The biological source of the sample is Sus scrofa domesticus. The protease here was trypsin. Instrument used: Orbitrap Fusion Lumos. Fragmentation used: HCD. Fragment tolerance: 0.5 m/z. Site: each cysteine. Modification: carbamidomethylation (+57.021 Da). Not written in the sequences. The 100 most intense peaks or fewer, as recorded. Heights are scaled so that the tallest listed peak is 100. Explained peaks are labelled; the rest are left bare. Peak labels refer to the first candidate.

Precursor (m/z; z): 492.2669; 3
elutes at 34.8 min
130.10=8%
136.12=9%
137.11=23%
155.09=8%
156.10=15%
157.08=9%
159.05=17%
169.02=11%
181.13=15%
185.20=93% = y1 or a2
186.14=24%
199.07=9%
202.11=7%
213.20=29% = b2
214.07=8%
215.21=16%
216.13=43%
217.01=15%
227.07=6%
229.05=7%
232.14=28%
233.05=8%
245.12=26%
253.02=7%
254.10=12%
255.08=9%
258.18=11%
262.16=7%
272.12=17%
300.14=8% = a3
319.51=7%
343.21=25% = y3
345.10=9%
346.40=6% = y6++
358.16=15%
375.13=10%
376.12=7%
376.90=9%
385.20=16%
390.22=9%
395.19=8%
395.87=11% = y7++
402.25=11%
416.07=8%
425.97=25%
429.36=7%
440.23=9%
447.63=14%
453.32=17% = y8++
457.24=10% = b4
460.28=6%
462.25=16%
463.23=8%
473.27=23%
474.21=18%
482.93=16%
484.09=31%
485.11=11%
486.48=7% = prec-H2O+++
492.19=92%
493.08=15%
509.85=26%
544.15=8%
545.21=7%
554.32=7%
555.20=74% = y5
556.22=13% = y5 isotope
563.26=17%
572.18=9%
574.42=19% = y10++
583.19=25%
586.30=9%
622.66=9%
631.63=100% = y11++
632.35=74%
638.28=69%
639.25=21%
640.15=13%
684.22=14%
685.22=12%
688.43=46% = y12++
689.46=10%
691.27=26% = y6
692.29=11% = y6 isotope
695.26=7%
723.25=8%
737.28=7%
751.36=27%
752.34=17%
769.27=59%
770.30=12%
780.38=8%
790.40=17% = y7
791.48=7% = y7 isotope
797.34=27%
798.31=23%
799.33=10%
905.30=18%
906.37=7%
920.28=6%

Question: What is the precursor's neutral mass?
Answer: The value is 1473.779 Da, the product of (m/z − 1.00728) and 3.

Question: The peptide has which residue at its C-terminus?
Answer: Arginine, symbol R.

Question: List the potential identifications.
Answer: {"VIDELDVK[Label:13C(6)15N(2)]PDGTR[Label:13C(6)15N(4)]": "very strong, 99%"}

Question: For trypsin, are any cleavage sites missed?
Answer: Zero.

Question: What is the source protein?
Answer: Collagen alpha-3(VI) chain (COL6A3, A0A8D0XST9), residues 861 to 873; number of other genes with the same peptide: 97.

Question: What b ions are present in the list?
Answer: b2 and b4.